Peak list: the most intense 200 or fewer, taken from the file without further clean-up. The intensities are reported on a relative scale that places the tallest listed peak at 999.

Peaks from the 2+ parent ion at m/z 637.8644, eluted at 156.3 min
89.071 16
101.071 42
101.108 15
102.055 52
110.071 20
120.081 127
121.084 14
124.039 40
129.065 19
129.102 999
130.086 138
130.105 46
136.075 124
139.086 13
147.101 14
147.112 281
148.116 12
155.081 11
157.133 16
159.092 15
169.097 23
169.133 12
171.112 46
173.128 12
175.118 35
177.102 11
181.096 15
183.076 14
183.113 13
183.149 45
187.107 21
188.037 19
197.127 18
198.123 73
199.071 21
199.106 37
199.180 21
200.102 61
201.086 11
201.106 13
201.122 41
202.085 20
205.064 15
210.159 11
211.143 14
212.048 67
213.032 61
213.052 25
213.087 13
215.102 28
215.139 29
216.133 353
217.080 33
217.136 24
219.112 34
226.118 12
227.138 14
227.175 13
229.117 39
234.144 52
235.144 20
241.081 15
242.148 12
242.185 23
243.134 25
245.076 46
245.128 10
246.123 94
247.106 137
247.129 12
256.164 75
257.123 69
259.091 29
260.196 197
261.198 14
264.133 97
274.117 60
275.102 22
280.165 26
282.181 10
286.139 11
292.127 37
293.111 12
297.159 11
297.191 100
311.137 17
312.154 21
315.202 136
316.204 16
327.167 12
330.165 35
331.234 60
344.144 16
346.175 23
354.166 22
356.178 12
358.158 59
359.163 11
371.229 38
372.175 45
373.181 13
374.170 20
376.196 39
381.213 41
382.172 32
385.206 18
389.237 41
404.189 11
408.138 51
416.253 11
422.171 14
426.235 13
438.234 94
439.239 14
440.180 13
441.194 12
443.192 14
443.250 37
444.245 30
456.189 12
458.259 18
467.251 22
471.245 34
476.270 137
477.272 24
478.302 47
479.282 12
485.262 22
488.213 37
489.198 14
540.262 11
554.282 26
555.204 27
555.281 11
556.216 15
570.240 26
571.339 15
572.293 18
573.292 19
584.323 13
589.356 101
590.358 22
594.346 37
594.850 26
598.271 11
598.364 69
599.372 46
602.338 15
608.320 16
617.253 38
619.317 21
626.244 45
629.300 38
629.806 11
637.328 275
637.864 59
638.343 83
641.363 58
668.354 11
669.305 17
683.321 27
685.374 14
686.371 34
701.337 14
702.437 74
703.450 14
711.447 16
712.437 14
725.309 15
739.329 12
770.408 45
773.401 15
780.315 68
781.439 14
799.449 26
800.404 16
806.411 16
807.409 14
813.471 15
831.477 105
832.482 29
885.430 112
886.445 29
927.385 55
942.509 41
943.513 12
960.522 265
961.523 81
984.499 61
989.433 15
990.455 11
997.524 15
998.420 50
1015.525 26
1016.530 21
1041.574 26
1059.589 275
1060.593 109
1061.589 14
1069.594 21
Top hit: SKVEEILSELK
Reliability: almost certain, 99%
Modified residues: none
Explained intensity: 51%
Protein: Apolipoprotein Bb, tandem duplicate 1 isoform X1 (apobb.1, A0A8M2B7H0)
Protein positions: 2112-2122
Species: Danio rerio
Interpreted peaks: 101.108: Imm-K | 102.055: Imm-E | 129.102: y1-H2O | 130.086: y1-NH3 | 130.105: y1-H2O isotope | 147.112: y1 | 148.116: y1 isotope | 198.123: b2-H2O | 199.106: b2-NH3 | 216.133: b2 | 217.136: b2 isotope | 242.185: y2-H2O | 260.196: y2 | 261.198: y2 isotope | 297.191: b3-H2O | 312.154: internal LSE-H2O | 315.202: b3 | 316.204: b3 isotope | 330.165: internal LSE | 354.166: internal EEI-H2O | 358.158: internal VEE | 359.163: internal VEE isotope | 371.229: y3-H2O | 372.175: internal EEI | 373.181: internal EEI isotope | 389.237: y3 | 426.235: b4-H2O | 443.250: internal EILS | 444.245: b4 | 458.259: y4-H2O | 471.245: internal VEEI | 476.270: y4 | 477.272: y4 isotope | 485.262: internal EEIL | 571.339: y5-H2O | 573.292: b5 | 589.356: y5 | 590.358: y5 isotope | 594.346: y10++ | 594.850: y10++ isotope | 637.864: precursor++ | 668.354: b6-H2O | 686.371: b6 | 702.437: y6 | 781.439: b7-H2O | 799.449: b7 | 813.471: y7-H2O | 831.477: y7 | 832.482: y7 isotope | 942.509: y8-H2O | 943.513: y8-H2O isotope | 960.522: y8 | 961.523: y8 isotope | 997.524: b9-H2O | 1015.525: b9 | 1016.530: b9 isotope | 1041.574: y9-H2O | 1059.589: y9 | 1060.593: y9 isotope | 1061.589: y9 2nd isotope
Probable co-eluting peptide: GM(ox)EDLIPLVNR (2+), giving 175.118: y1 | 205.064: b2 | 598.364: y5 | 711.447: y6 | 885.430: b8 | 984.499: b9

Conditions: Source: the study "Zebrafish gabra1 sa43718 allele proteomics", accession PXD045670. Species sampled: Danio rerio. The sample: material: whole brain homogenate. Peptides were generated by digestion with trypsin. The mass spectrometer was Q Exactive.